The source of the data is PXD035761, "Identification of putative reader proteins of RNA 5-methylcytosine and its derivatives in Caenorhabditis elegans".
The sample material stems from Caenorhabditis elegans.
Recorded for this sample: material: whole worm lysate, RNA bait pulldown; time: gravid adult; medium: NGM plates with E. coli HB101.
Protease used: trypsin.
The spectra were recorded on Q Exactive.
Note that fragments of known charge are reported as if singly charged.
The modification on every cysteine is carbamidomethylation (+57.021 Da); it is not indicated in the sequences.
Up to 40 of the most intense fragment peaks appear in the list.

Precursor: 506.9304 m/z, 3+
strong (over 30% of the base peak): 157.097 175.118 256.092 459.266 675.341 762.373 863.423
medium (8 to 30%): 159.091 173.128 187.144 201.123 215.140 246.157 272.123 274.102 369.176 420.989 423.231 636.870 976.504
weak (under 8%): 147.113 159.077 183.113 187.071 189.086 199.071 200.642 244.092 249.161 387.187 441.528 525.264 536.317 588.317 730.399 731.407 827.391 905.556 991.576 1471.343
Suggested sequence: GVDASLITSSENVAR
ID confidence: firm
Runners-up: -
Mods: none
Molecular formula: C62H107N19O25
Calculated monoisotopic mass: 1517.7686 Da
Backbone bonds with an ion: 9 of 14
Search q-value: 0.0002
Protein's organism: Caenorhabditis elegans
Observed mass: 1517.769 Da
Residues whose order the peaks leave open: G1-V2, A4-L6, S10-E11, N12-V13
Peak identities: [(175.118, "y1"), (246.157, "y2"), (459.266, "y4"), (675.341, "y6"), (762.373, "y7"), (863.423, "y8"), (976.504, "y9"), (157.097, "b2"), (272.123, "b3"), (525.264, "b6-H2O"), (159.077, "int AS"), (173.128, "int SL-CO"), (183.113, "int SL-H2O"), (187.071, "int DA"), (187.144, "int IT-CO"), (189.086, "int TS"), (201.123, "int SL"), (215.140, "int IT"), (244.092, "int EN"), (256.092, "int DAS-H2O"), (274.102, "int DAS"), (387.187, "int DASL")]